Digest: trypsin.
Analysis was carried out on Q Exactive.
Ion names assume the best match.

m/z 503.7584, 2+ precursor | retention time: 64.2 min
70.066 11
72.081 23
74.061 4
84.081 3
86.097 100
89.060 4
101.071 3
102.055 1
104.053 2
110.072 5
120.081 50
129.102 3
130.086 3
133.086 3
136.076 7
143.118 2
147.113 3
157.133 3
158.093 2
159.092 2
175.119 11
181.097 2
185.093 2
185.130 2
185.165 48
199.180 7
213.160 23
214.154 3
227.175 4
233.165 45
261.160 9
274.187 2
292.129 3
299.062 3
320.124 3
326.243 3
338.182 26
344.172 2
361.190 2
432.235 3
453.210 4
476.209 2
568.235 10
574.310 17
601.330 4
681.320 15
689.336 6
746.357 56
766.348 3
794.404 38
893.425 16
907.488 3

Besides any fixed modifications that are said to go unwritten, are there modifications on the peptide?
None to report.

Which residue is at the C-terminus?
That is arginine (R).

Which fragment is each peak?
86.097 [imm. L/I]; 746.357 [y6]; 120.081 [imm. F]; 233.165 [a2]; 338.182 [y2]; 72.081 [imm. V]; 574.310 [y4]; 893.425 [y7]; 175.119 [y1]; 261.160 [b2]; 136.076 [imm. Y]; 689.336 [y5]; 110.072 [imm. H]; 320.124 [int. FGD]; 158.093 [y1-NH3]

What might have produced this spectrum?
LFGDVHYR
Estimated probability: 0.99

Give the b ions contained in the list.
b2.

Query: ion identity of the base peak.
The ion imm. L/I accounts for m/z 86.097: the immonium ion of leucine or isoleucine.

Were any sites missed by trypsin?
There are none.

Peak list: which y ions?
y1, y2, y4, y5, y6 and y7.